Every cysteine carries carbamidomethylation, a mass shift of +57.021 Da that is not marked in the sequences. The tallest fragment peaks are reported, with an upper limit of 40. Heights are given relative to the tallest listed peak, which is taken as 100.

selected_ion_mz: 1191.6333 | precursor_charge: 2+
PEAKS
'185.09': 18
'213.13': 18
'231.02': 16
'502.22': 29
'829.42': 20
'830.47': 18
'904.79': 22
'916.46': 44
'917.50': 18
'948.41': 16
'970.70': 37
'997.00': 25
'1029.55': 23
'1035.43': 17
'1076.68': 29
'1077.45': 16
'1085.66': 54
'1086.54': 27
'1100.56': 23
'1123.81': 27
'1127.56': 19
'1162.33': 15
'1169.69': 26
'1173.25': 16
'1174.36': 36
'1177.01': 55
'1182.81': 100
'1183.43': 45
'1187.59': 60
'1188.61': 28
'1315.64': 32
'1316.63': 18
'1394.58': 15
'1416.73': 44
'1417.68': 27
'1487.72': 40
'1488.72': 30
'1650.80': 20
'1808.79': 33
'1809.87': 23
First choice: LVTEMGTYATQSALSSSR(+10.01)PTK(+8.01)K(+8.01) [0.99]
Modifications: a heavy SILAC label on R18, a heavy SILAC label on K21 and a heavy SILAC label on K22
Chemical formula: C82[13C]18H170N20[15N]8O35S
Calculated monoisotopic mass: 2381.2471 Da
Mass error: +2.1 ppm
Matched intensity: 73%
Bonds covered: 13 of 21
Source protein: Coatomer subunit beta (COPB1, P53618)
Order taken from the database: L1-V2, G6-T7, S16-K22
Peaks accounted for:
ion	m/z
y7	829.42
y8	916.46
y9	1029.55
y10	1100.56
y11	1187.59
y12	1315.64
y13	1416.73
y14	1487.72
y15	1650.80
y17	1808.79
y17^2	904.79
y18^2	970.70
y19^2	1035.43
y20^2	1085.66
b2	213.13
y11-H2O	1169.69
y20-H2O^2	1076.68
b9-H2O	948.41
a2	185.09
precursor-H2O^2	1182.81
precursor-NH3^2	1183.43
y8 M+1	917.50
y11 M+1	1188.61
y12 M+1	1316.63
y13 M+1	1417.68
y14 M+1	1488.72
y17 M+1	1809.87

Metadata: organism=Homo sapiens. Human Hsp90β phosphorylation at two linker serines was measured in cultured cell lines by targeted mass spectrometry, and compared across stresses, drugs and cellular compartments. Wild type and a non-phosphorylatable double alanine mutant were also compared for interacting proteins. Acquired on Orbitrap Fusion. Fragment m/z values are accurate only to about 0.5.